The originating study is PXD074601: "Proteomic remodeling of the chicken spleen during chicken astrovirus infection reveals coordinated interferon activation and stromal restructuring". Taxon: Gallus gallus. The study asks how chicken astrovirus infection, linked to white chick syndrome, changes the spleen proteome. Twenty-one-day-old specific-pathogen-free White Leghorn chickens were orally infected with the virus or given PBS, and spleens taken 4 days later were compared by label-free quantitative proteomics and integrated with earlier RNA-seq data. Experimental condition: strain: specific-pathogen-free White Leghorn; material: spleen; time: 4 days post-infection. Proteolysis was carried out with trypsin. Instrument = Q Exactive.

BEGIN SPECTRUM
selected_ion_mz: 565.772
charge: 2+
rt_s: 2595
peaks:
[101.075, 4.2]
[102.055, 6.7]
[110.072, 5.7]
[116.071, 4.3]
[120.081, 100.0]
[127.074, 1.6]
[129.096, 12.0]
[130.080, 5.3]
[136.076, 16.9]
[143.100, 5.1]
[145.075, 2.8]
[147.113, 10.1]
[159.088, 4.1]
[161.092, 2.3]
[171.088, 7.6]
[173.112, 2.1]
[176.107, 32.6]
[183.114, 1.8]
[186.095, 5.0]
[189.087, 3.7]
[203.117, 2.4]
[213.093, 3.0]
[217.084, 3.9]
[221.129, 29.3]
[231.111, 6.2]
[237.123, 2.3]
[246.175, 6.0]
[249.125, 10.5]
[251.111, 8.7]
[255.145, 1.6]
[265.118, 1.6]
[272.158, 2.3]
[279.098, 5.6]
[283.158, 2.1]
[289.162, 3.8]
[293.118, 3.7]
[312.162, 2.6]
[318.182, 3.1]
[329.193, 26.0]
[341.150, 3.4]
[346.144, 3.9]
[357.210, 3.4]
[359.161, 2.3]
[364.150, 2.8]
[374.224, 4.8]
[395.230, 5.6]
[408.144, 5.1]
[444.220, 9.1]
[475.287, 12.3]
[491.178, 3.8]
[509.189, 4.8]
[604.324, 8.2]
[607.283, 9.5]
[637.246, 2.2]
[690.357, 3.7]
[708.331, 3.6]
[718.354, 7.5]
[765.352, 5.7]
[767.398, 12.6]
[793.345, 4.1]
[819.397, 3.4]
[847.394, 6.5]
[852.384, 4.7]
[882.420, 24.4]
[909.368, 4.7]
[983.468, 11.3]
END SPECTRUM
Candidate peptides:
  FTDYETQVK, probability 99%
Calculated monoisotopic mass: 1129.5292 Da
Explained intensity: 50%
Backbone bonds with an ion: 6 of 8
Protein match: TAR DNA-binding protein 43 (TARDBP, Q5ZLN5)
Position in protein: 152-160
Residues the ladder does not order: T6-V8
Fragment matches:
* 147.113 = y1
* 475.287 = y4
* 604.324 = y5
* 767.398 = y6
* 882.420 = y7
* 983.468 = y8
* 249.125 = b2
* 364.150 = b3
* 357.210 = y3-NH3
* 231.111 = b2-H2O
* 221.129 = a2
* 279.098 = DY internal
* 509.189 = TDYE internal
* 102.055 = immonium E
* 120.081 = immonium F
* 136.076 = immonium Y